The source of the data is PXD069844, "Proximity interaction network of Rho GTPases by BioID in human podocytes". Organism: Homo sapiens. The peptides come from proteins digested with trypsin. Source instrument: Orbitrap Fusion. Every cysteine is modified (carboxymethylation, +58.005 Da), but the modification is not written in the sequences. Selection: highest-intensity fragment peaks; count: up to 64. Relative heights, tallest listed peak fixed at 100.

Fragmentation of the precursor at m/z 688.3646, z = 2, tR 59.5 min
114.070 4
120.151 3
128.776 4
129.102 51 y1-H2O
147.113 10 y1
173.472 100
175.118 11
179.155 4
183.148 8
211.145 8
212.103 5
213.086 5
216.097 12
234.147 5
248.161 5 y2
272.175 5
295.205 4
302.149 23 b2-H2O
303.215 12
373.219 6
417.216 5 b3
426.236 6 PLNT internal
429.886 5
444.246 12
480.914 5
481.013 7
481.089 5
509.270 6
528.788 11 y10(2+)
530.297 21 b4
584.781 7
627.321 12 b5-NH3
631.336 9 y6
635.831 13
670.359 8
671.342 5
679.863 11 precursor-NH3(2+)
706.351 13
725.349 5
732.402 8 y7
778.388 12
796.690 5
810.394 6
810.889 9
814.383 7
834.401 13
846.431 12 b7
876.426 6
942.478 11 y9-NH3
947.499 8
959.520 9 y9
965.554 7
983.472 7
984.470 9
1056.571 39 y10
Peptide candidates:
* (fo)-YKPLNTTPNATK	85%
Elemental formula: C61H98N16O20
Calculated monoisotopic mass: 1374.7143 Da
Mass error: +0.2 ppm
Share of listed intensity explained: 39%
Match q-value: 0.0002
Protein match: Serine/threonine-protein phosphatase 1 regulatory subunit 10 (PPP1R10, Q96QC0)
Position in protein: 263-274
Taxon: Homo sapiens
Measured neutral mass: 1374.715 Da
Order not shown by the fragments: Y1-K2, P8-A10